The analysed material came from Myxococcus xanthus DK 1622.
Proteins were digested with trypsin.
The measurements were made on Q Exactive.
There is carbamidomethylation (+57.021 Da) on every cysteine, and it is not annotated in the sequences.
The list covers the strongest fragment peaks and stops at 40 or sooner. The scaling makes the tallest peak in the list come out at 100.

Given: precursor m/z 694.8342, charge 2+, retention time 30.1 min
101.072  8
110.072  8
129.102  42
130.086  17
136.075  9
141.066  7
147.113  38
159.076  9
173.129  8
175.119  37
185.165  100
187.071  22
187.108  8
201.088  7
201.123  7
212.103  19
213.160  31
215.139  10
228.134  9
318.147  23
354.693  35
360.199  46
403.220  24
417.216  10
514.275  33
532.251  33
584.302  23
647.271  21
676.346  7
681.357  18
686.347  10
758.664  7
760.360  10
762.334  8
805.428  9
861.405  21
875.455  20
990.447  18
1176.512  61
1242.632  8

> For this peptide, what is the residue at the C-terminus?
Arginine, written R.

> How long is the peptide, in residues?
13 residues.

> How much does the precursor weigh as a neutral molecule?
In daltons, 1387.654, from (m/z − 1.00728) × 2.

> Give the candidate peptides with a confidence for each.
- VIGEETLDGDGQR - 0.99

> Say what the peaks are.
{"y1": 175.119, "y3": 360.199, "y5": 532.251, "y6": 647.271, "y7": 760.360, "y8": 861.405, "y9": 990.447, "y11": 1176.512, "b2": 213.160, "a2": 185.165, "internal-GE-CO": 159.076, "internal-GE": 187.071, "internal-TL": 215.139, "immonium Q": 101.072}

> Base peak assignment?
Assignment for m/z 185.165: a2, i.e. the first 2 residues (VI), charge 1+, minus CO.

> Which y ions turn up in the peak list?
y1, y3, y5, y6, y7, y8, y9 and y11.